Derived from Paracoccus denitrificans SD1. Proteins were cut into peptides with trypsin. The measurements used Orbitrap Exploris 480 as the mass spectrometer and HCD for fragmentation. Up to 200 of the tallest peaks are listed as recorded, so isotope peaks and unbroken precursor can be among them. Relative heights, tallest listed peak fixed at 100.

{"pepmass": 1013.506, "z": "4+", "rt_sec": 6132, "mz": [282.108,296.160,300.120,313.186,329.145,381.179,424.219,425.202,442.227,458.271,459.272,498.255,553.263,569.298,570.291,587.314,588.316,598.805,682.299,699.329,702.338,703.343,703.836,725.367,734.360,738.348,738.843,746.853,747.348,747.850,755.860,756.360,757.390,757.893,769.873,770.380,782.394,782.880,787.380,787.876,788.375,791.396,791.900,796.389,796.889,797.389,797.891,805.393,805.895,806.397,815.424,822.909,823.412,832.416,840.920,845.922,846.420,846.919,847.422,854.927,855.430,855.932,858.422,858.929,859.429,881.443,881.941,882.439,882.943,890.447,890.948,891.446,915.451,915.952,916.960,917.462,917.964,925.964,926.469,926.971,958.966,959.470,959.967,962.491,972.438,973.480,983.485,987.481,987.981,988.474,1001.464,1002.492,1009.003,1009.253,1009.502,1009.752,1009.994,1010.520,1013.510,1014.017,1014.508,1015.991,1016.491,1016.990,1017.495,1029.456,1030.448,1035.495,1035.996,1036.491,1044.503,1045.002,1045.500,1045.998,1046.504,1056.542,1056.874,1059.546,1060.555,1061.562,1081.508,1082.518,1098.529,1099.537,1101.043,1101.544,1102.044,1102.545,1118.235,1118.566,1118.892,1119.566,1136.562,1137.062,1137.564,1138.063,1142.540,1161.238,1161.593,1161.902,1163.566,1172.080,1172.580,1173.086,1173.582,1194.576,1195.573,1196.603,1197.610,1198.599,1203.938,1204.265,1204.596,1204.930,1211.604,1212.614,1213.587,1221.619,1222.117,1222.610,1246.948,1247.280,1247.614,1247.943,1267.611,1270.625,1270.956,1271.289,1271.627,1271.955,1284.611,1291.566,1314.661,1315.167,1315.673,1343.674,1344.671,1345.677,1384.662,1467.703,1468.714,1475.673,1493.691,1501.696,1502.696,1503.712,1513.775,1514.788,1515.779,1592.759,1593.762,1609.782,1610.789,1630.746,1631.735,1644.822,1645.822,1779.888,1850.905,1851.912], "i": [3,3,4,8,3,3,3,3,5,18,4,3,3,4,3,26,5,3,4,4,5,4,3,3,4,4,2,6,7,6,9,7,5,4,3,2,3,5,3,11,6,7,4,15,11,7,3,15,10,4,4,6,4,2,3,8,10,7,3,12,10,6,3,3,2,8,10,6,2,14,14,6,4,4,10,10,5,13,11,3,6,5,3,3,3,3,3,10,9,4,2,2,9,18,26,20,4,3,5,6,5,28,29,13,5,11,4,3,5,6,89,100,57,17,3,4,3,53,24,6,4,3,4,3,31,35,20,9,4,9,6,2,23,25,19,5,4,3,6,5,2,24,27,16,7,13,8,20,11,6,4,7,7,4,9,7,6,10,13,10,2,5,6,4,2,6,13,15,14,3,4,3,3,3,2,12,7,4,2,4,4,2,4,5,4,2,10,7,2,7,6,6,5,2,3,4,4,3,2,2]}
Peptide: QLAEQEGEGRLPDSVVAAIGGGSNAMGLFHPFLDEPSVR
Estimated probability: 0.99
Theoretical neutral mass: 4049.9905 Da; Share of listed intensity explained: 89%; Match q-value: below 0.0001; Protein match: Tryptophan synthase beta chain (trpB, A1B8L3); Location: 226-264; Species: Paracoccus denitrificans; Observed mass: 4049.995 Da; Stretches of unproven order: Q1-L2, G7-R10, P12-D13, G27-L28, P36-R39
Ions assigned: 1045.00: y20^2+ isotope, 1044.50: y20^2+, 1045.50: y20^2+ 2nd isotope, 1059.55: y9, 1101.54: y21^2+ isotope, 1101.04: y21^2+, 1016.49: y19^2+ isotope, 1015.99: y19^2+, 1172.58: y23^2+ isotope, 587.31: y5, 1009.50: prec-NH3^4+ isotope, 1137.06: y22^2+ isotope, 1060.56: y9 isotope, 1172.08: y23^2+, 1136.56: y22^2+, 1102.04: y21^2+ 2nd isotope, 1196.60: y10, 1009.75: prec-NH3^4+ 2nd isotope, 1137.56: y22^2+ 2nd isotope, 1009.25: prec-NH3^4+, 458.27: y4, 1046.00: y20^2+ 3rd isotope, 1173.09: y23^2+ 2nd isotope, 805.39: b15^2+, 796.39: b15-H2O^2+, 1271.29: y37^3+ 2nd isotope, 890.45: b17^2+, 890.95: b17^2+ isotope, 1271.63: y37^3+ 3rd isotope, 1222.12: y24^2+ isotope, 1194.58: b11-NH3, 925.96: b18^2+, 1016.99: y19^2+ 2nd isotope, 1270.96: y37^3+ isotope, 1343.67: y11, 854.93: b16^2+, 796.89: b15-H2O^2+ isotope, 926.47: b18^2+ isotope, 1197.61: y10 isotope, 805.90: b15^2+ isotope, 846.42: b16-NH3^2+, 855.43: b16^2+ isotope, 1221.62: y24^2+, 1513.78: y13, 987.48: y18^2+, 881.94: b17-H2O^2+ isotope, 916.96: b18-H2O^2+, 1222.61: y24^2+ 2nd isotope, 917.46: b18-H2O^2+ isotope, 755.86: b14^2+, 1118.57: y33^3+ isotope, 1102.55: y21^2+ 3rd isotope, 1211.60: b11, 1009.00: prec-H2O^4+, 987.98: y18^2+ isotope, 881.44: b17-H2O^2+, 1195.57: b11-NH3 isotope, 313.19: b3, 845.92: b16-H2O^2+, 1344.67: y11 isotope, 1173.58: y23^2+ 3rd isotope, 797.39: b15-H2O^2+ 2nd isotope, 747.35: b14-NH3^2+, 846.92: b16-NH3^2+ isotope, 1592.76: b15-NH3, 1212.61: b11 isotope, 1514.79: y13 isotope, 1204.27: y35^3+ isotope, 1204.60: y35^3+ 2nd isotope, 756.36: b14^2+ isotope, 958.97: y17^2+, 891.45: b17^2+ 2nd isotope, 1609.78: b15, 1118.89: y33^3+ 2nd isotope, 746.85: b14-H2O^2+, 882.44: b17-H2O^2+ 2nd isotope, 1247.61: y36^3+ 2nd isotope, 1270.63: y37^3+, 1061.56: y9 2nd isotope, 1593.76: b15-NH3 isotope, 747.85: b14-NH3^2+ isotope, 1036.49: y20-NH3^2+ isotope, 822.91: y14^2+, 855.93: b16^2+ 2nd isotope, 588.32: y5 isotope, 757.39: y13^2+, 442.23: b4, 1013.51: prec^4+, 959.47: y17^2+ isotope, 1017.50: y19^2+ 3rd isotope, 1247.28: y36^3+ isotope, 1036.00: y20-NH3^2+, 1610.79: b15 isotope, 917.96: b18-H2O^2+ 2nd isotope, 1138.06: y22^2+ 3rd isotope, 702.34: y6, 1204.93: y35^3+ 3rd isotope, 1645.82: y14 isotope, 915.95: y16^2+ isotope, 682.30: b6-NH3, 703.34: y6 isotope, 738.35: b7-H2O, 757.89: y13^2+ isotope, 300.12: internal-PDS, 823.41: y14^2+ isotope, 988.47: y18^2+ 2nd isotope, 459.27: y4 isotope, 806.40: b15^2+ 2nd isotope, 734.36: y21^3+, 569.30: y5-H2O, 1644.82: y14, 1493.69: b14-NH3, 1098.53: b10, 915.45: y16^2+, 1203.94: y35^3+, 1345.68: y11 2nd isotope, 815.42: y7, 1247.94: y36^3+ 3rd isotope, 1118.24: y33^3+, 699.33: b6, 598.81: y10^2+, 858.93: y15^2+ isotope, 858.42: y15^2+, 703.84: b13-NH3^2+, 847.42: b16-NH3^2+ 2nd isotope, 962.49: y8, 570.29: b5, 1779.89: b17, 1161.24: y34^3+, 424.22: b4-H2O, 797.89: b15-H2O^2+ 3rd isotope, 926.97: b18^2+ 2nd isotope, 1314.66: y26^2+, 296.16: b3-NH3, 1099.54: b10 isotope, 959.97: y17^2+ 2nd isotope, 498.26: internal-PDSVV, 1315.17: y26^2+ isotope, 553.26: b5-NH3, 282.11: internal-PDS-H2O, 1035.50: y20-H2O^2+, 329.15: internal-AEQ, 425.20: b4-NH3, 1163.57: y23-NH3^2+, 1850.91: b18, 1246.95: y36^3+, 1315.67: y26^2+ 2nd isotope, 859.43: y15^2+ 2nd isotope, 1851.91: b18 isotope, 1515.78: y13 2nd isotope, 1002.49: b20-NH3^2+, 882.94: b17-H2O^2+ 3rd isotope